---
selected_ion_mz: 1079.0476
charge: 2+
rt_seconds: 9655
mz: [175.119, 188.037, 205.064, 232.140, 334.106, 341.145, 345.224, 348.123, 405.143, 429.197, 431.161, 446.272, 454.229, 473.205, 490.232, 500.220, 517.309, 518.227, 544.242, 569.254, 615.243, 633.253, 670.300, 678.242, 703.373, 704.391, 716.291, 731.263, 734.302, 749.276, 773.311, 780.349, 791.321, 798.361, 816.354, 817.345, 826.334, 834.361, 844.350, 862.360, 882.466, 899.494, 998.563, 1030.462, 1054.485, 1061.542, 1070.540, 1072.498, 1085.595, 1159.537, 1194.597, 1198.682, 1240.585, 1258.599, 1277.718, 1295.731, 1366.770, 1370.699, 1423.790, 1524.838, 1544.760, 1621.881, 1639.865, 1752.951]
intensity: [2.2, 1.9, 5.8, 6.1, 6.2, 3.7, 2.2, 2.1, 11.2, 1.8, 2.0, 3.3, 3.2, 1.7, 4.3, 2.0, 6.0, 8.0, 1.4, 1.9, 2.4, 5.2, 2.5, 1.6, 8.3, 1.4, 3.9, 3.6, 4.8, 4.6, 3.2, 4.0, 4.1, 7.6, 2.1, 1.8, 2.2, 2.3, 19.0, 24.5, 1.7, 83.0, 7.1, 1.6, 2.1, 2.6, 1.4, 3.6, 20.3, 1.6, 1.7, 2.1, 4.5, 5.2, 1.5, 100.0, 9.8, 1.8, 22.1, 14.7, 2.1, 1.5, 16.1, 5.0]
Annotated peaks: 175.119 y1 +R, 232.140 y2 +G, 345.224 y3 +L, 446.272 y4 +T, 517.309 y5 +A, 703.373 y7 +GE, 899.494 y9 +PV, 998.563 y10 +V, 1085.595 y11 +S, 1198.682 y12 +I, 1295.731 y13 +P, 1366.770 y14 +A, 1423.790 y15 +G, 1524.838 y16 +T, 1639.865 y17 +D, 1752.951 y18 +L, 205.064 b2 +GM[Oxidation], 334.106 b3 +E, 405.143 b4 +A, 518.227 b5 +L, 633.253 b6 +D, 734.302 b7 +T, 791.321 b8 +G, 862.360 b9 +A, 1072.498 b11 +PI, 1159.537 b12 +S, 1258.599 b13 +V, 882.466 y9-NH3, 1277.718 y13-H2O, 341.145 b4-CH4SO, 454.229 b5-CH4SO, 500.220 b5-H2O, 569.254 b6-CH4SO, 615.243 b6-H2O, 670.300 b7-CH4SO, 716.291 b7-H2O, 773.311 b8-H2O, 798.361 b9-CH4SO, 844.350 b9-H2O, 1054.485 b11-H2O, 1194.597 b13-CH4SO, 1240.585 b13-H2O, 490.232 a5, 834.361 a9, 1070.540 parent-NH3++, 348.123 internal M[Oxidation]EA, 429.197 internal EALD
Likeliest peptide: GM[Oxidation]EALDTGAPISVPVGEATLGR
Confidence in the match: secure
Modified residues: oxidation on M2
Calculated monoisotopic mass: 2156.0783 Da
Precursor mass error: +1.1 ppm
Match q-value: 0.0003
Stretches of unproven order: G1-M2, P14-V15, G16-E17

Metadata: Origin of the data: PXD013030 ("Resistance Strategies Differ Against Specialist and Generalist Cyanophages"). Recorded for this sample: organism: Synechococcus; treatment: cyanophage infection. Proteolytic enzyme: trypsin. Instrument used: Q Exactive. Fragmentation used: HCD.